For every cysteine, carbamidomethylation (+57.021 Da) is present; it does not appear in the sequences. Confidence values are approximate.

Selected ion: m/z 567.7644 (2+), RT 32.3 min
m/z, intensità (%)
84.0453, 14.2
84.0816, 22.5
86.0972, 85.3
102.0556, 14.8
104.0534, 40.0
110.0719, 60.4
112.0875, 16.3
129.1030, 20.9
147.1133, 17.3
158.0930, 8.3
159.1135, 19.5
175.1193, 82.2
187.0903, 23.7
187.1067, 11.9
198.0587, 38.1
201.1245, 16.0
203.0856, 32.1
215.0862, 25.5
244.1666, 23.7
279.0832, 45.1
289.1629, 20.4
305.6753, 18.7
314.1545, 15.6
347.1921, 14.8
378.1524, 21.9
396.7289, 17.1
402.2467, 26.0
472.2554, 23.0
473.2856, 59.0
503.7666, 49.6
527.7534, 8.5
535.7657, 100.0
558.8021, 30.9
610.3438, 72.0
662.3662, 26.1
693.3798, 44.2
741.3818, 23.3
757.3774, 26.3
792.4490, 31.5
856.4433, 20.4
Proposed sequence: M[+15.9949]MVM[+15.9949]HAINR
How sure: 0.70
Lower-ranked matches: MM[+15.9949]VM[+15.9949]HAINR (prob. 0.25)
Protein match: Elongation factor G (fusA, A1B023)
Residues: 371-379
Measured neutral mass: 1133.514 Da
Peak assignments (first sequence):
- imm(L/I), 86.0972
- imm(M), 104.0534
- imm(H), 110.0719
- imm(R-NH3), 112.0875
- y1-NH3, 158.0930
- y1, 175.1193
- b2-CH4SO, 215.0862
- b2, 279.0832
- y2, 289.1629
- y5++, 305.6753
- b3-CH4SO, 314.1545
- b3, 378.1524
- y3, 402.2467
- y4, 473.2856
- precursor-CH4SO++, 535.7657
- y5, 610.3438
- y6-CH4SO, 693.3798
- y6, 757.3774
- y7-CH4SO, 792.4490
- y7, 856.4433

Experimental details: Organism(s): Paracoccus denitrificans PD1222. Protein cleavage by trypsin. Instrument: Q Exactive.